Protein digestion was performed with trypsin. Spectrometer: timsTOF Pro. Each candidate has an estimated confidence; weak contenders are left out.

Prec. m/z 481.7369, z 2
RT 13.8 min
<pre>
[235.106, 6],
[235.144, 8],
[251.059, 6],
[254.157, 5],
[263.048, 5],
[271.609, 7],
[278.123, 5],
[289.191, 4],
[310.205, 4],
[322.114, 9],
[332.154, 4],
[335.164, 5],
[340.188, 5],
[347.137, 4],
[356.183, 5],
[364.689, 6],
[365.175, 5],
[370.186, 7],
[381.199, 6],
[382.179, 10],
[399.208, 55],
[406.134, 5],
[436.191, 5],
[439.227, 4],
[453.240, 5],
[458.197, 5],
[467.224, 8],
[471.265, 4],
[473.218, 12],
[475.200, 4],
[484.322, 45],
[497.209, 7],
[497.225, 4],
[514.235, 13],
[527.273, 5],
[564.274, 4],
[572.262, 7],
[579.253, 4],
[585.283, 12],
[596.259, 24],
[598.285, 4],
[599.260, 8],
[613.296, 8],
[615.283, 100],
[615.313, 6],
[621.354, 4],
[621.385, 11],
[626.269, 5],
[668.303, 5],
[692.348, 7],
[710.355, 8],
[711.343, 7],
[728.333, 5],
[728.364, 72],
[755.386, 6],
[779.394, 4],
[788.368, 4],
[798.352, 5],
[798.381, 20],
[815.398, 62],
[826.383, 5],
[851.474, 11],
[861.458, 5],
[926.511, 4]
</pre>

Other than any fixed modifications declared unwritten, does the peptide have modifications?
Nope.

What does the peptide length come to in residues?
It contains 8 residues.

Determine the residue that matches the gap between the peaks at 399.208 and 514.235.
The distance between the peaks is 115.027, which fits the residue mass of aspartate (D), 115.027.

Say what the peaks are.
399.21 is y3 +HSR | 514.24 is y4 +D | 615.28 is y5 +T | 728.36 is y6 +I | 364.69 is y6^2+ | 815.40 is y7 +S | 235.11 is b2 +FS | 564.27 is b5 +ITD | 788.37 is b7 +HS | 381.20 is y3-H2O | 382.18 is y3-NH3 | 497.21 is y4-NH3 | 710.36 is y6-H2O | 711.34 is y6-NH3 | 798.38 is y7-NH3 | 473.22 is p-NH3^2+ | 467.22 is int ITDH

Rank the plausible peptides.
FSITDHSR (0.99)